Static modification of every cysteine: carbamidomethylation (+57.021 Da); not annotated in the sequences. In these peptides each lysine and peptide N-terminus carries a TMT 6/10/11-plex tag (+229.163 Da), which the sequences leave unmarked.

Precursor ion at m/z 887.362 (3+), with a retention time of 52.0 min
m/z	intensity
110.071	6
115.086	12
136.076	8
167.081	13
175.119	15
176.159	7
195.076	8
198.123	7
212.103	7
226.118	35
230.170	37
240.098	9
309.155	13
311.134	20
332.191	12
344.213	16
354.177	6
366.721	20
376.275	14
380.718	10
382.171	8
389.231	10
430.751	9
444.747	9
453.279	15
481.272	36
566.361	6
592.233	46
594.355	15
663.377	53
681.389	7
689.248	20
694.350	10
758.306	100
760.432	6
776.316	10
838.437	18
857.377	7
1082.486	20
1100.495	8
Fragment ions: -
Best candidate: unidentified
Neutral mass: 2659.064 Da

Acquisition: The sample comes from Homo sapiens. The sample: strain: KKU-213; material: biliary tract cancer cells; extract: IMAC phosphopeptide enrichment. Protease for the digest: trypsin. Measurements were performed with Q Exactive as the instrument.